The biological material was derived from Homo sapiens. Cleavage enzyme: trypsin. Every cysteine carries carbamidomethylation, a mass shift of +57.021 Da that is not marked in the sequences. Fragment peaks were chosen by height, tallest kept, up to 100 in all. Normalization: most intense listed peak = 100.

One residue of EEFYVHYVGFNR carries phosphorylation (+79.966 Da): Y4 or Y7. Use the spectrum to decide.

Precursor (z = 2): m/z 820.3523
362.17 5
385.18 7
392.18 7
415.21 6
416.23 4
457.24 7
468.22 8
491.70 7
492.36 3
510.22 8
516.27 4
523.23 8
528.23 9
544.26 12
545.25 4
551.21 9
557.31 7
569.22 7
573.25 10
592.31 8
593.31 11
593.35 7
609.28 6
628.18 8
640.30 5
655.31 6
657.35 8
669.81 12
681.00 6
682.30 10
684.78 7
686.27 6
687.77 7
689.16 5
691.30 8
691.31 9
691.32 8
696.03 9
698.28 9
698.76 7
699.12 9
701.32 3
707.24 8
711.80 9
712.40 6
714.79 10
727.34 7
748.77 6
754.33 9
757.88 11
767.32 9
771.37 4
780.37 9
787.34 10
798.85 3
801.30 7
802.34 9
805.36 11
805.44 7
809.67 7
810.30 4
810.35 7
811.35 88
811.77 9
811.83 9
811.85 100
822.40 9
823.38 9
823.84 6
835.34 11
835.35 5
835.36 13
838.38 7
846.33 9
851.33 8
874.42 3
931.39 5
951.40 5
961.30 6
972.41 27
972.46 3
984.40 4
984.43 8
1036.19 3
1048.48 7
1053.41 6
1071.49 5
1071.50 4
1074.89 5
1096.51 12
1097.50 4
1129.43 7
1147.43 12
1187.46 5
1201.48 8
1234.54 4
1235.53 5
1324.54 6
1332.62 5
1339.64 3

Y7 is the modified position, so the peptide reads EEFYVHY[Phospho]VGFNR. Take b4 at 569.22, b6 at 805.36 and y7 at 972.41: this evidence fits Y7 and not Y4.

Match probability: 99%
Explained peaks:
551.21,b4-H2O
569.22,b4
592.31,y5
691.31,y10++
771.37,parent-H3PO4++
787.34,b6-H2O
805.36,b6
811.35,parent-H2O++
811.85,parent-NH3++
835.35,y6
972.41,y7
1071.49,y8
1129.43,b8-H2O
1147.43,b8
1234.54,y9